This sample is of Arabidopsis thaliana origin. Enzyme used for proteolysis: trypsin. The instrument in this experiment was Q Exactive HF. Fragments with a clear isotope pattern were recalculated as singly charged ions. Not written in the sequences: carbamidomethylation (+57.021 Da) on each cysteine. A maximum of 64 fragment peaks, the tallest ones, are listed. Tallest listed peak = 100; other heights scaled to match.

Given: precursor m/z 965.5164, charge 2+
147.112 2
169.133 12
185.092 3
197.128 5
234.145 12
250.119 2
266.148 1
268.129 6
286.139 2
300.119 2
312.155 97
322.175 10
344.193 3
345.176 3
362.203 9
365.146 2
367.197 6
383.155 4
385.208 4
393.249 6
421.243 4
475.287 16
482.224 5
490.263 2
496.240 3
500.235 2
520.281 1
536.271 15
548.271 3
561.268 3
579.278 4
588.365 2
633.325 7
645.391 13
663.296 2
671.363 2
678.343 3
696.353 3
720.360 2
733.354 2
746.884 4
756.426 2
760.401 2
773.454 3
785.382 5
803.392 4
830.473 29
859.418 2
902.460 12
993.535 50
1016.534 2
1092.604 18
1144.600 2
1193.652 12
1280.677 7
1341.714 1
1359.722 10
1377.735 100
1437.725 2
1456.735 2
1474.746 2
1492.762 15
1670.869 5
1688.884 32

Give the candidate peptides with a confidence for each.
- QLPVDPSTVYGQGILQSK (prob. 99%)

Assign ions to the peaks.
1377.735 (y13), 312.155 (internal PVD), 993.535 (y9), 1688.884 (y16), 830.473 (y8), 1092.604 (y10), 475.287 (y4), 1492.762 (y14), 536.271 (b5-NH3), 645.391 (y6), 234.145 (y2), 1193.652 (y11), 169.133 (internal PV-CO), 322.175 (b3-NH3), 1359.722 (y13-H2O), 362.203 (y3), 1280.677 (y12), 633.325 (b6-NH3), 268.129 (internal PST-H2O), 197.128 (internal PV), 1670.869 (y16-H2O), 421.243 (b4-NH3), 746.884 (y14 2+), 385.208 (internal PSTV), 496.240 (internal PVDPS), 345.176 (y3-NH3), 773.454 (y7), 548.271 (internal PSTVY), 344.193 (y3-H2O), 185.092 (internal PS), 286.139 (internal PST), 147.112 (y1), 756.426 (y7-NH3), 1474.746 (y14-H2O), 720.360 (b7-NH3), 1437.725 (b14-H2O), 300.119 (internal DPS), 588.365 (y5)